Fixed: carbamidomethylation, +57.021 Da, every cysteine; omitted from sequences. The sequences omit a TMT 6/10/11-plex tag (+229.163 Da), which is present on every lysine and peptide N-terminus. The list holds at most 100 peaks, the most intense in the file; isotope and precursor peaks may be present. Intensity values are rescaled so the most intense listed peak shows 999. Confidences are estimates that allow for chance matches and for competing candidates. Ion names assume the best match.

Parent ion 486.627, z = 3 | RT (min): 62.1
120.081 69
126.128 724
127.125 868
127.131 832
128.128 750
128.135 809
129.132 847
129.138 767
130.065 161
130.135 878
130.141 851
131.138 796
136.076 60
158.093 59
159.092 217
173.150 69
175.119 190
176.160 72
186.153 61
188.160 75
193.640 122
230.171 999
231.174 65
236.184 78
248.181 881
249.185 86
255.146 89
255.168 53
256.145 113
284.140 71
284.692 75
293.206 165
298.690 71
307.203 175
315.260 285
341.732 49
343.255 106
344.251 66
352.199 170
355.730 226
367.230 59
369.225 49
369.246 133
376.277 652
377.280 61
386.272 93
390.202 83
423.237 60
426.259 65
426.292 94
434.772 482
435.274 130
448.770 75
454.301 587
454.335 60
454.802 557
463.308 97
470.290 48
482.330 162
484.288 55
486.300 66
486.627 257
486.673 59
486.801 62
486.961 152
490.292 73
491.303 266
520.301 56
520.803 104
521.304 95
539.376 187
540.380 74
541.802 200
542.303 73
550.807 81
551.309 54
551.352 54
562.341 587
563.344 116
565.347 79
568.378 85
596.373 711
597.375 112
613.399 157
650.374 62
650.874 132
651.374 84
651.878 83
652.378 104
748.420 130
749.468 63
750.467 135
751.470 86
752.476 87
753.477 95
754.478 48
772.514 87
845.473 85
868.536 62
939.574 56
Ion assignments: 376.28 -> y1 +K, 491.30 -> y2 +D, 562.34 -> y3 +A, 748.42 -> y4 +W, 845.47 -> y5 +P, 423.24 -> y5(2+), 386.27 -> b1 +R, 193.64 -> b1(2+), 613.40 -> b3 +LN, 307.20 -> b3(2+), 355.73 -> b4(2+) +P, 448.77 -> b5(2+) +W, 484.29 -> b6(2+) +A, 541.80 -> b7(2+) +D, 482.33 -> b2-NH3, 596.37 -> b3-NH3, 298.69 -> b3-NH3(2+), 486.63 -> prec(3+), 159.09 -> W immonium, 230.17 -> intact tag, 126.13 -> tag reporter, 127.13 -> tag reporter, 127.13 -> tag reporter, 128.13 -> tag reporter, 128.14 -> tag reporter, 129.13 -> tag reporter, 129.14 -> tag reporter, 130.14 -> tag reporter, 130.14 -> tag reporter, 131.14 -> tag reporter, 231.17 -> intact tag isotope, 377.28 -> y1 isotope, 486.96 -> prec(3+) isotope, 542.30 -> b7(2+) isotope, 563.34 -> y3 isotope, 597.38 -> b3-NH3 isotope
Possible peptides:
1. RLNPWADK, confident, 99%
Mods: only the fixed ones
Molecular formula: C61[13C]8H110N16[15N]2O16
Explained intensity: 64%
Bond coverage: 6 of 7
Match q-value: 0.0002
Protein match: Patatin-like phospholipase domain-containing protein 6 (Pnpla6, Q3TRM4)
Species: Mus musculus
Observed mass: 1456.859 Da
Order not shown by the fragments: L2-N3

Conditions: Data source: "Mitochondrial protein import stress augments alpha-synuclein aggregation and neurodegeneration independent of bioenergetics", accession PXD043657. The sample was obtained from Mus musculus. Sample conditions: material: spinal cord, Triton X-100 insoluble fraction; extract: 0.5% Triton X-100 insoluble fraction. The protease here was trypsin. Data were collected on Orbitrap Fusion Lumos.